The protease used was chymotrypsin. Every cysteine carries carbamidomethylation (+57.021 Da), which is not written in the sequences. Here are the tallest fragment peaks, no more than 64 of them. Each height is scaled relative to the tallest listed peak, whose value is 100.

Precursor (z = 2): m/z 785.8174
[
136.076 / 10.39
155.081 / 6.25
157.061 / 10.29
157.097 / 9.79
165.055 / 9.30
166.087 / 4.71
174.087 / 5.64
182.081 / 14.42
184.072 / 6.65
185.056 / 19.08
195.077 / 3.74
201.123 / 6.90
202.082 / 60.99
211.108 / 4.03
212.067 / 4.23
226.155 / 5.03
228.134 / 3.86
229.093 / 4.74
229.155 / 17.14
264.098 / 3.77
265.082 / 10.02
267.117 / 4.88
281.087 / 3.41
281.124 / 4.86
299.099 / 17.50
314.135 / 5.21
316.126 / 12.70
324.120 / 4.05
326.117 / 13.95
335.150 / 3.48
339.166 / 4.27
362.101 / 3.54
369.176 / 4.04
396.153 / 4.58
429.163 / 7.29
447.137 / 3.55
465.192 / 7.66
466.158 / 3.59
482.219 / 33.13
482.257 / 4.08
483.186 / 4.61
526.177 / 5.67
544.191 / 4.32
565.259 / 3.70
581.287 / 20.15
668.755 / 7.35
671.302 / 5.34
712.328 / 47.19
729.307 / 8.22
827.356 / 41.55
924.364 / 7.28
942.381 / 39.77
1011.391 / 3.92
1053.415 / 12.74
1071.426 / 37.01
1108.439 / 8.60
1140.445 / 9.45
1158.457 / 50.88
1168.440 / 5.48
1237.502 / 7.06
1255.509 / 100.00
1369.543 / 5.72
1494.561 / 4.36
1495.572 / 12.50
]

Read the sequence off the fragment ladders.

With a charge of 2+, the precursor at m/z 785.8174 amounts to 1569.620 Da as a neutral molecule.

Reading from the C-terminal end, the y series starts at water plus a proton (19.018):
y1 166.087: +147.069 = F
y2 326.117: +160.030 = C(+57.02)
y3 482.219: +156.102 = R
y4 581.287: +99.068 = V
y5 712.328: +131.041 = M
y6 827.356: +115.028 = D
y7 942.381: +115.025 = D
y8 1071.426: +129.045 = E
y9 1158.457: +87.031 = S
y10 1255.509: +97.052 = P
y11 1369.543: +114.034 = N
Subtract the last y ion from the whole peptide (MH+): 201.08 = a gap, perhaps N + S

Here is the b series, read from the N-terminus and starting from a proton (1.007):
b2 202.082: +201.075 = a gap, perhaps N + S
b3 316.126: +114.044 = N

Result: [201.075 Da]NPSEDDMVRCF, incomplete where a mass is shown.

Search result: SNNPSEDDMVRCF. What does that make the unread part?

The gap of 201.075 is SN, calculated 201.075.
Whole peptide: calculated 1569.619 Da, measured 1569.620.

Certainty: confident
Annotated peaks: 166.087: y1; 174.087: a2; 184.072: b2-H2O; 185.056: b2-NH3; 202.082: b2; 229.093: NN internal; 299.099: b3-NH3; 314.135: PSE internal; 316.126: b3; 326.117: y2; 362.101: DDM internal; 396.153: b4-NH3; 429.163: PSED internal; 447.137: SEDD internal; 465.192: y3-NH3; 482.219: y3; 483.186: b5-NH3; 544.191: PSEDD internal; 581.287: y4; 712.328: y5; 827.356: y6; 924.364: y7-H2O; 942.381: y7; 1053.415: y8-H2O; 1071.426: y8; 1140.445: y9-H2O; 1158.457: y9; 1237.502: y10-H2O; 1255.509: y10; 1369.543: y11